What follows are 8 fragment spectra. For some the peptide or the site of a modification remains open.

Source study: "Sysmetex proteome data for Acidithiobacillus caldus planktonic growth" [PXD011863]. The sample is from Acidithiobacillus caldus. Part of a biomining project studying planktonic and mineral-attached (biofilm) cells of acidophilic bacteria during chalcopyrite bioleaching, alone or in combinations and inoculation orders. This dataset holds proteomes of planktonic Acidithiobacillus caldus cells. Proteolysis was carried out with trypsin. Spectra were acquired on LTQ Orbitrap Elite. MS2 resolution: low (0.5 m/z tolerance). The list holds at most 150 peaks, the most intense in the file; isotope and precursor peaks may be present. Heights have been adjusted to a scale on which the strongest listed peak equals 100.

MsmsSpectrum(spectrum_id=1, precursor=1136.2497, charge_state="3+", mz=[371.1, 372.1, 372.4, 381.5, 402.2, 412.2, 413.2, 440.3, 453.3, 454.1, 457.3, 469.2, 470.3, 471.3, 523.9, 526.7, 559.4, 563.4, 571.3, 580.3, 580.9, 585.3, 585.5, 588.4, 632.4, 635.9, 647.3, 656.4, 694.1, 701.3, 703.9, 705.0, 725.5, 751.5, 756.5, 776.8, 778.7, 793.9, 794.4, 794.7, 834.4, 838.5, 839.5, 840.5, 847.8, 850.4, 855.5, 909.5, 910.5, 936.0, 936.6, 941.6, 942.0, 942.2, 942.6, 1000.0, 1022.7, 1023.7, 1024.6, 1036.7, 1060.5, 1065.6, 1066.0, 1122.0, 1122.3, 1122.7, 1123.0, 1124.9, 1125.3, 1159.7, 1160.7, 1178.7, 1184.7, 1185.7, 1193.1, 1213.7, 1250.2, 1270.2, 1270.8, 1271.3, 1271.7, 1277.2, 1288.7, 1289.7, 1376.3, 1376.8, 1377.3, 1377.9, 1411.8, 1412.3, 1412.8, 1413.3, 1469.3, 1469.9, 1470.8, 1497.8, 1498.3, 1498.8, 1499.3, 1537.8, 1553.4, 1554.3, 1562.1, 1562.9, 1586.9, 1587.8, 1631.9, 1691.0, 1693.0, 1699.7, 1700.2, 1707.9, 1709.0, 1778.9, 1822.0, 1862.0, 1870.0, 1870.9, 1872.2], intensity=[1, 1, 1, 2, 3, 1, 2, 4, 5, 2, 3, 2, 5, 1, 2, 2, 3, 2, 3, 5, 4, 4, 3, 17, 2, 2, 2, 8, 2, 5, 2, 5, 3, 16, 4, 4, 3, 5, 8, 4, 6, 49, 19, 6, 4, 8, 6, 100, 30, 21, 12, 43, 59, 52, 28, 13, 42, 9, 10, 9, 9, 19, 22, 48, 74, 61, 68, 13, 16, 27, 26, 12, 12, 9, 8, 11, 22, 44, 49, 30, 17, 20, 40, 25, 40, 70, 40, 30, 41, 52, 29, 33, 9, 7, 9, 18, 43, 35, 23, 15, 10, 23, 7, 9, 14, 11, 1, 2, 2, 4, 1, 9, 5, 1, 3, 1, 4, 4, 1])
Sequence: [+43.0058]-GLAQGDAPDLATRVEGLLGQIEHLASYGENLR
How sure: 70%
Neutral mass: 3405.727 Da
Ion assignments:
y(8) 909.5
y(26)+++ 942.0
y(7) 838.5
y(23)++ 1270.2
y(9) 1022.7
y(26)++ 1411.8
y(25)++ 1376.3
y(11) 1288.7
y(8) isotope 910.5
y(10) 1159.7
y(11) isotope 1289.7
y(7) isotope 839.5
y(30)+++ 1065.6
y(28)++ 1497.8
y(5) 588.4
y(6) 751.5
b(15) 1537.8
y(14) 1586.9
b(22)++ 1124.9
y(18)++ 1000.0
y(22)++ 1213.7
y(14) isotope 1587.8
a(11) 1024.6
b(21)++ 1060.5
b(17) 1707.9
y(27)++ 1469.3
y(9) isotope 1023.7
b(23)++ 1193.1
b(7) 656.4
y(29)++ 1562.1
y(14)++ 793.9
b(14)++ 705.0
b(17) isotope 1709.0
b(5) 470.3
y(10)++ 580.3
b(5)-NH3 453.3
y(17) isotope 1870.9
b(6) 585.3
y(17) 1870.0
y(3) 402.2
a(8) 725.5
y(5)-NH3 571.3
b(4) 413.2
b(17)-NH3 1691.0
b(5)-NH3 isotope 454.1
b(5) isotope 471.3

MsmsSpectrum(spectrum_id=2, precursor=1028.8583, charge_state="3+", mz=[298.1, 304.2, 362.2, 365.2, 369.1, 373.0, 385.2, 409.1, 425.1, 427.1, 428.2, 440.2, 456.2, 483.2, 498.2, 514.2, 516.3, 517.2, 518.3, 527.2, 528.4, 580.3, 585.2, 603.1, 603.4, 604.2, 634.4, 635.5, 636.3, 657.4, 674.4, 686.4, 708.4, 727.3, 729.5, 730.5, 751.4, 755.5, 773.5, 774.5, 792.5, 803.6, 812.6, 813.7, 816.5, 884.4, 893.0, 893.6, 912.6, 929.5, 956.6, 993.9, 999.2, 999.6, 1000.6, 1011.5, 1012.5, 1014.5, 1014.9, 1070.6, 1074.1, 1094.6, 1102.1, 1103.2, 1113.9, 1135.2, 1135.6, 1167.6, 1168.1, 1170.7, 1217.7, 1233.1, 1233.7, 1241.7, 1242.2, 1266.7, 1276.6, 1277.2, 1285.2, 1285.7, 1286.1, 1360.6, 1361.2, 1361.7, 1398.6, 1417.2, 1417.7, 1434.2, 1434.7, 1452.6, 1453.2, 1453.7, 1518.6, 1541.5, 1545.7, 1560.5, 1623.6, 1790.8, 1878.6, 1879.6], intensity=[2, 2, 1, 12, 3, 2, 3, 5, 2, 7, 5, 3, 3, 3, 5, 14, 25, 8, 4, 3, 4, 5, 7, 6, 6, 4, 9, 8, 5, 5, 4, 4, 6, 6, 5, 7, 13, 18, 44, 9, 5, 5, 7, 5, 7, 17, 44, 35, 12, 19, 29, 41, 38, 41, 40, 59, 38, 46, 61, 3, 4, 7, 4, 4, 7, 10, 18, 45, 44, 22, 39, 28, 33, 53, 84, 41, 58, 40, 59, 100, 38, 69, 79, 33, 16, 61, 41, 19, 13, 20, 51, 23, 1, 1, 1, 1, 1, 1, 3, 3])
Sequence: [+43.0058]-HAISTVVPSRDVRLPLPEEEAAASPEAEA
How sure: 90%
Mods: carbamylation on the N-terminus | Formula: C132H214N38O47 | Precursor mass error: +0.2 ppm | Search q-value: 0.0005 | Taxon: Acidithiobacillus caldus | Neutral mass: 3083.553 Da | Order not shown by the fragments: S4-T5, P8-R13, L14-L16, P17-E19, P25-E26
Ion assignments:
y(26)++ 1361.2
y(27)++ 1417.2
b(24)++ 1285.2
b(23)++ 1241.7
y(28)++ 1453.2
y(22)++ 1167.6
b(16)++ 893.0
y(24)++ 1266.7
b(28)+++ 999.6
b(27)+++ 956.6
b(23)-NH3++ or b(23)-H2O++ 1233.1
y(5) 516.3
b(21)++ 1170.7
b(27)++ 1434.2
b(16)-H2O++ or b(16)-NH3++ 884.4
b(26)++ 1398.6
b(7) 751.4
b(3) 365.2
b(20)++ 1135.2
b(6)-H2O 634.4
y(5) isotope 517.2
y(9) 816.5
y(6)-H2O 585.2
y(6) 603.1
y(8)-H2O 727.3
y(5)-H2O 498.2
y(7) 674.4
b(19)++ 1070.6
y(16) 1623.6

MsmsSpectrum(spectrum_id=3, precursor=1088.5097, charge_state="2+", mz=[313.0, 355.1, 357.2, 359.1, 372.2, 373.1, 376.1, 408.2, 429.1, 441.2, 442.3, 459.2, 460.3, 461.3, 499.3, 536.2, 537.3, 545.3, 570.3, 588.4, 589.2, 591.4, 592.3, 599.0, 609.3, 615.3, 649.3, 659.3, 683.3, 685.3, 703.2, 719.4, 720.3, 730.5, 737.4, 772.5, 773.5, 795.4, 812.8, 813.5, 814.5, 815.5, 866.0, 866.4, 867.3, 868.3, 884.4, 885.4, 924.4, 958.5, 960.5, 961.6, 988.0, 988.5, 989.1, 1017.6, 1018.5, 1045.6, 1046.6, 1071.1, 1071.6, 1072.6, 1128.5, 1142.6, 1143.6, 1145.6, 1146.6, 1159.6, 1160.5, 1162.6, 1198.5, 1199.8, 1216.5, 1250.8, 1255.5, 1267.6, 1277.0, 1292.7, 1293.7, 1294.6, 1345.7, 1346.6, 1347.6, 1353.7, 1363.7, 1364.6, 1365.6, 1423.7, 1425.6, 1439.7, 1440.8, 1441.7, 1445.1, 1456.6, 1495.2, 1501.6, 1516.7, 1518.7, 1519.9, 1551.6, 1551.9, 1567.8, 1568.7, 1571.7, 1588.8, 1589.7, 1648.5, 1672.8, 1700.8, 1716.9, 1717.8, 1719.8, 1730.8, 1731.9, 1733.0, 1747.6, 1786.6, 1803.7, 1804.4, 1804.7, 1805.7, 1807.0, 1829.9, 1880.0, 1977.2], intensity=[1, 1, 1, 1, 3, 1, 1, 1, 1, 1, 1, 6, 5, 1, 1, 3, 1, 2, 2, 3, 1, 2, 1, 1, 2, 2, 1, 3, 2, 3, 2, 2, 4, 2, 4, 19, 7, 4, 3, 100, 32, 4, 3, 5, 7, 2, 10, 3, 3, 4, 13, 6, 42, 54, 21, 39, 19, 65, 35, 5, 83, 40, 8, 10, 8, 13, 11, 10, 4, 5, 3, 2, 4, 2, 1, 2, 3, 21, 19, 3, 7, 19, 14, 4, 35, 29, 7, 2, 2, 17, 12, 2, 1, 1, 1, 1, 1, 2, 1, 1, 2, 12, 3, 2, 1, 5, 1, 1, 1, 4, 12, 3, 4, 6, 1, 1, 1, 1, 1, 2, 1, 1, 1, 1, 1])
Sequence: NSPFYQFFQGFPGAQ[+0.9840]SPQK
How sure: 95%
Mods: deamidation on Q15 | Formula: C103H138N24O29 | Precursor mass error: -0.6 ppm | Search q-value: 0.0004 | Taxon: Acidithiobacillus caldus | Neutral mass: 2175.005 Da | Order not shown by the fragments: N1-S2, P3-F4, P12-G13, P17-K19
Ion assignments:
y(8) 813.5
y(17)++ 988.0
y(10) 1017.6
b(11) 1363.7
y(8) isotope 814.5
b(11) isotope 1364.6
y(12) 1292.7
y(10) isotope 1018.5
y(12) isotope 1293.7
b(11)-NH3 1346.6
y(13) 1439.7
b(11)-NH3 isotope 1347.6
y(11) 1145.6
y(9) 960.5
b(15) 1717.8
y(14) 1567.8
y(13) isotope 1440.8
y(11) isotope 1146.6
b(9)-NH3 1142.6
b(9) 1159.6
b(7) 884.4
b(9)-NH3 isotope 1143.6
y(11)-NH3 1128.5
b(7)-NH3 867.3
b(11)-H2O 1345.7
y(4) 459.2
y(9) isotope 961.6
b(7)-H2O 866.4
y(15) 1730.8
b(10) 1216.5
b(6) 737.4
b(9) isotope 1160.5
y(8)-H2O 795.4
b(6)-NH3 720.3
y(15)++ 866.0
y(3) 372.2
y(14) isotope 1568.7
b(7) isotope 885.4
b(10)-H2O 1198.5
y(5) 588.4
y(6) 659.3
b(5)-H2O 591.4
b(14)-NH3 1571.7
b(7)-NH3 isotope 868.3
y(5) isotope 589.2
b(14) 1588.8

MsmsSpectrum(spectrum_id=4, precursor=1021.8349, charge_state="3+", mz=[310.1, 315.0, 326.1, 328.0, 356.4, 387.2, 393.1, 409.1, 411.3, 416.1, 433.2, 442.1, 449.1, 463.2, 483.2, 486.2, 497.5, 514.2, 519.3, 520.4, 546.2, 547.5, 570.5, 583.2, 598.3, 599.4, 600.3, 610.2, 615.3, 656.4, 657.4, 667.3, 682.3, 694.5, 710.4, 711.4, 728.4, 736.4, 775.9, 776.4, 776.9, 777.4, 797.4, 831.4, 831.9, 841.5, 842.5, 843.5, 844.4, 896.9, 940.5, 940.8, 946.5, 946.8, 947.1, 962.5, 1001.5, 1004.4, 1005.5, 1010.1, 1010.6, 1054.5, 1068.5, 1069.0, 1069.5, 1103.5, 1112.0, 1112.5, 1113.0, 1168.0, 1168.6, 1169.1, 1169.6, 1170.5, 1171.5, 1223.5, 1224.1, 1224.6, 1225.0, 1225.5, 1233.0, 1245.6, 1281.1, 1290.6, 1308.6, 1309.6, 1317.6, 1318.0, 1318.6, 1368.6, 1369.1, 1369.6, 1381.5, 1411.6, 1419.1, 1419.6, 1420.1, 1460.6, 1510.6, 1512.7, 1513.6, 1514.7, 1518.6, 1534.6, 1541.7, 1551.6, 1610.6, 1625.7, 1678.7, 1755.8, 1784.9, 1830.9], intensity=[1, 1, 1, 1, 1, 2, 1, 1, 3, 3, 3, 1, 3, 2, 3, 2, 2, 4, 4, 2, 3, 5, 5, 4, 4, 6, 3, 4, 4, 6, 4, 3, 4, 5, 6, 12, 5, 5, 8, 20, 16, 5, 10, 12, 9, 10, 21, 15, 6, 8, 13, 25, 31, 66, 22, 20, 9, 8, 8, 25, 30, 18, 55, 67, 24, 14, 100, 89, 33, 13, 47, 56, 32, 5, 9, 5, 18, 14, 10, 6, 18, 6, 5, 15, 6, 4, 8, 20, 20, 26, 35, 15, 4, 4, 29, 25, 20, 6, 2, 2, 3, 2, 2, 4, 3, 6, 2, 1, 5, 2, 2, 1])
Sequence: not identified
Neutral mass: 3062.483 Da

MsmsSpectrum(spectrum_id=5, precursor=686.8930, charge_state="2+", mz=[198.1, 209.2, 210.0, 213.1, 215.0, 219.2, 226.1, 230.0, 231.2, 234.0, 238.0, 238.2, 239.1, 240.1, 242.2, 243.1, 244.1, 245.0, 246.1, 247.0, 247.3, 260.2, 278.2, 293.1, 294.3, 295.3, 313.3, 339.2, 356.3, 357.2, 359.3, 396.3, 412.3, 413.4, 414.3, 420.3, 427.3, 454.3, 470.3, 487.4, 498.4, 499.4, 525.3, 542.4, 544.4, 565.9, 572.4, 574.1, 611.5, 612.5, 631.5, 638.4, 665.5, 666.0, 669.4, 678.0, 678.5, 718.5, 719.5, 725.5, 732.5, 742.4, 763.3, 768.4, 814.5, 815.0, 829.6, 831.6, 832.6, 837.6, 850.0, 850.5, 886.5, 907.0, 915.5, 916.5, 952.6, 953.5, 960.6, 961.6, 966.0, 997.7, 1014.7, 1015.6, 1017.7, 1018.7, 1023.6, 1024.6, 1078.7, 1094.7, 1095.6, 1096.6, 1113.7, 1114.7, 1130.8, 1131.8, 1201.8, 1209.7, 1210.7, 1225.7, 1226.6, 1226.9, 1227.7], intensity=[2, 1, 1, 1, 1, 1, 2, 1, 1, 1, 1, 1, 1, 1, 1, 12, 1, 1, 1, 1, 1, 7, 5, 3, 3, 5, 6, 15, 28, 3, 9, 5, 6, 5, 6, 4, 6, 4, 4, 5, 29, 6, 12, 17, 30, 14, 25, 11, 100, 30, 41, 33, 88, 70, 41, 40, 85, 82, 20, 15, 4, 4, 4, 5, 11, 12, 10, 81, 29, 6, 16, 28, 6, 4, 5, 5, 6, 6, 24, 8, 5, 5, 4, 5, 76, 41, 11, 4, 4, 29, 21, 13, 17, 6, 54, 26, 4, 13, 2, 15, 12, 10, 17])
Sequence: [+43.0058]-KALGELSSGQVLK
How sure: 80%
Other candidates: K[+43.0058]ALGELSSGQVLK (prob. 5%)
Localization is not certain.
Taxon: Acidithiobacillus caldus | Neutral mass: 1371.771 Da
Ion assignments (first sequence):
y(7) 718.5
y(8) 831.6
y(10) 1017.7
y(11) 1130.8
y(6) 631.5
y(10) isotope 1018.7
parent-H2O++ 678.0
b(6)-NH3 638.4
y(5) 544.4
y(8) isotope 832.6
b(3) 356.3
y(11) isotope 1131.8
y(9) 960.6
y(7) isotope 719.5
b(5) 542.4
b(11) 1113.7
b(3)-NH3 339.2
b(7)-NH3 725.5
y(11)++ 565.9
b(12)-NH3 1209.7
b(2) 243.1
b(5)-NH3 525.3
b(8) 829.6
y(3) 359.3
y(9) isotope 961.6
y(2) 260.2
b(11) isotope 1114.7
b(9) 886.5
y(4) 487.4
b(10)-NH3 997.7
b(4)-NH3 396.3
b(4) 413.4
b(7) 742.4
y(12) 1201.8
b(10) 1014.7
y(4)-NH3 470.3
b(3) isotope 357.2
b(12)-NH3 isotope 1210.7

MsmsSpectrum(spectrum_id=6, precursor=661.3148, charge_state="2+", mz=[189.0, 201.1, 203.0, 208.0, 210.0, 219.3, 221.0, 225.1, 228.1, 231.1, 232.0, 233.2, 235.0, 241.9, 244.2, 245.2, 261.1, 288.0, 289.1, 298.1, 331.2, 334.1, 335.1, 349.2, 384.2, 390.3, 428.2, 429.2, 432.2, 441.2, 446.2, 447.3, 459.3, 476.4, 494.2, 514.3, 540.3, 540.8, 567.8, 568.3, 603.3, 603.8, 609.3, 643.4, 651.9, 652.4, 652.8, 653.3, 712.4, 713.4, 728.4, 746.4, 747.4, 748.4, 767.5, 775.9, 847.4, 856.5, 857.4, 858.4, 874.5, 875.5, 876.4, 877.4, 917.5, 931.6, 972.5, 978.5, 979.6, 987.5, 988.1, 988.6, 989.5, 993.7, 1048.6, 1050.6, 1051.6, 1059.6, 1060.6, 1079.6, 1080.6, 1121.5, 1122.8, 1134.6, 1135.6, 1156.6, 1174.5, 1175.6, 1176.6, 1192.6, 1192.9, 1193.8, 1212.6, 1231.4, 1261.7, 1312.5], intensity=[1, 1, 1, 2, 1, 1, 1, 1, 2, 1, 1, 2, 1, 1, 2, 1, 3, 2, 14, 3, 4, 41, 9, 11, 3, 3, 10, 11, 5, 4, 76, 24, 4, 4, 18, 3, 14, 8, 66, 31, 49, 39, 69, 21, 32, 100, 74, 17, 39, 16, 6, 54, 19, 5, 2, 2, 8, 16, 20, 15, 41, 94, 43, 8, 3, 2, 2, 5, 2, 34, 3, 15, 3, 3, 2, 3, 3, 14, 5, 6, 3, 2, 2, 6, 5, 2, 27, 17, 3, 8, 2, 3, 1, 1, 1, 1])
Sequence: DAFLQHYPSDK with an M+1 precursor
How sure: 99%
Mods: none | Formula: C60H85N15O19 | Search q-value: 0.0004 | Taxon: Acidithiobacillus caldus | Neutral mass: 1320.615 Da (M+1 peak) | Order not shown by the fragments: none
Ion assignments:
b(7) 875.5
y(4) 446.2
y(5) 609.3
y(9)++ 567.8
y(6) 746.4
y(10)++ 603.3
b(7) isotope 876.4
y(7) 874.5
b(3) 334.1
b(6) 712.4
y(8) 987.5
parent-H2O++ 651.9
b(10) 1174.5
b(4) 447.3
b(7)-H2O or y(7)-NH3 857.4
y(6) isotope 747.4
y(8)++ 494.2
b(10) isotope 1175.6
b(6) isotope 713.4
y(7)-H2O 856.5
b(9) 1059.6
y(3) 349.2
b(4)-H2O or y(4)-NH3 429.2
y(4)-H2O 428.2
a(7) 847.4
y(9) 1134.6
y(6)-H2O 728.4
b(9) isotope 1060.6
y(3)-H2O 331.2
y(2)-H2O 244.2
b(10)-H2O 1156.6
b(8) 972.5

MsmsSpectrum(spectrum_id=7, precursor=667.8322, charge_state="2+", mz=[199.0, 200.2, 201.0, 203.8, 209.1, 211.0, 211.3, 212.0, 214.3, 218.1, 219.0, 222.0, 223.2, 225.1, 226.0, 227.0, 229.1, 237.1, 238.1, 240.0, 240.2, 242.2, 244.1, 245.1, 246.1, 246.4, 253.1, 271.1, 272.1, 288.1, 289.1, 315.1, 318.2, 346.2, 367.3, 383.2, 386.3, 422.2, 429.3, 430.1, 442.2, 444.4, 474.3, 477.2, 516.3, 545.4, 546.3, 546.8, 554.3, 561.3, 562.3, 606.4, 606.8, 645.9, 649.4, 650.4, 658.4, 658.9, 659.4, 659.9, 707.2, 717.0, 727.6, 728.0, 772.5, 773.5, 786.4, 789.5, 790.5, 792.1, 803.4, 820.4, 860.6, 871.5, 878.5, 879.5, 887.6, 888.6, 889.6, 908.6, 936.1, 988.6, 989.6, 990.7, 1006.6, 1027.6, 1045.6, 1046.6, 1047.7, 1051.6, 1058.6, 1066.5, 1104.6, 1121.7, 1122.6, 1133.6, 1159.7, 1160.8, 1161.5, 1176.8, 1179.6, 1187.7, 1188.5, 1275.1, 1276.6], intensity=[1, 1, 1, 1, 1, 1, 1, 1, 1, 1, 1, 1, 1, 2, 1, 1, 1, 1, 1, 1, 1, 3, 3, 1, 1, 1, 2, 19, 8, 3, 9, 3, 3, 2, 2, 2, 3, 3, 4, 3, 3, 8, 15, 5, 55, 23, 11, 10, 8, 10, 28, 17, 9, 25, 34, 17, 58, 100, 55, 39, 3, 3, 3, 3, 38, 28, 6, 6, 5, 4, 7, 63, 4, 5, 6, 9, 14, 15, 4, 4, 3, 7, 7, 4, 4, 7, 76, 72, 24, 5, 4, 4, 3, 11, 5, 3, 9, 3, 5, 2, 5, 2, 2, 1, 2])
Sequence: C[+57.0215]KGTDVQAWIR with an M+1 precursor
How sure: 80%
Other candidates: C[+57.0215]KGTDVQ[+0.9840]AWIR (prob. 5%)
Either deamidation, or the instrument picked a heavier isotope.
Taxon: Gallus gallus | Neutral mass: 1333.650 Da (M+1 peak)
Ion assignments (first sequence):
y(9) 1045.6
parent-H2O++ 658.4
y(6) 772.5
b(5) 562.3
y(4) 545.4
b(2)-H2O 271.1
y(3) 474.3
y(7) 887.6
y(4) isotope 546.3
b(10) 1159.7
b(2) 289.1
y(7)++ 444.4
y(8) 988.6
y(9)-H2O 1027.6
b(7) 789.5
b(8) 860.6
b(4)-H2O 429.3
y(2) 288.1
b(10) isotope 1160.8
a(3) 318.2
b(3) 346.2

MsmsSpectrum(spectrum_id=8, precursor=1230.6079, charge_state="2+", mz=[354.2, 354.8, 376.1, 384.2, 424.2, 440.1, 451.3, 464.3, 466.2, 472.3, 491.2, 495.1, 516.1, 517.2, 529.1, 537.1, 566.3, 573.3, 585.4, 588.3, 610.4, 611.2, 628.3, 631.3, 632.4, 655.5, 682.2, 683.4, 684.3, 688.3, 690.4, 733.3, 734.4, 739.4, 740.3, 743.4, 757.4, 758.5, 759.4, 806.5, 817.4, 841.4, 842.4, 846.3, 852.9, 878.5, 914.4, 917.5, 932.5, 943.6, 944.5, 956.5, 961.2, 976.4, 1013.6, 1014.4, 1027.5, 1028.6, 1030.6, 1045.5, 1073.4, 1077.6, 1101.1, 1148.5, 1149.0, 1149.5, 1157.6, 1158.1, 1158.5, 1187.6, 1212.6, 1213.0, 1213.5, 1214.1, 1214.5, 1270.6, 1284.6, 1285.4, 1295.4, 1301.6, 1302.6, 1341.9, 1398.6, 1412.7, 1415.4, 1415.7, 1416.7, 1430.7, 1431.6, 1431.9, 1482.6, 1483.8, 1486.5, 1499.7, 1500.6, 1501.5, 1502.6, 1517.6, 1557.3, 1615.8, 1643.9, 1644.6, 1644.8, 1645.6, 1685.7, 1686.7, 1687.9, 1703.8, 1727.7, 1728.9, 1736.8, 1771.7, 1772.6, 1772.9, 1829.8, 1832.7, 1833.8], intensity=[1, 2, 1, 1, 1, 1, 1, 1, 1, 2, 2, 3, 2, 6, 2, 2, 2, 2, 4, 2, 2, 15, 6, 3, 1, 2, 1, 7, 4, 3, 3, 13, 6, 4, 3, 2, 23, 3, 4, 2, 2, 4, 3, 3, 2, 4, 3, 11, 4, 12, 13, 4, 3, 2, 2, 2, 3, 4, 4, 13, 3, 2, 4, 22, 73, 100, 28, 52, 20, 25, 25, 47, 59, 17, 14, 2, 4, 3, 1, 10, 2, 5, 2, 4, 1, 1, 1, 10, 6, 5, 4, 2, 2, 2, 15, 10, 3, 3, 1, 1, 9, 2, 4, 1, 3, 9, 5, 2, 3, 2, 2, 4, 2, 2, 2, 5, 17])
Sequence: LGYQNLQNVEQQQAITDAAQ[+0.9840]AR
How sure: 70%
Neutral mass: 2459.201 Da
Ion assignments:
y(7) 733.3
y(10) 1045.5
y(9) 917.5
y(12) 1301.6
y(13) 1430.7
y(15) 1643.9
y(5) 517.2
y(13) isotope 1431.6
y(7) isotope 734.4
y(12)-NH3 1284.6
y(13)-H2O 1412.7
y(10)-NH3 1028.6
b(9) 1030.6
y(8) 846.3
b(8)-NH3 914.4
y(10)-H2O 1027.5
b(9)-NH3 1013.6
b(12)-NH3 1398.6
y(12) isotope 1302.6
b(12) 1415.7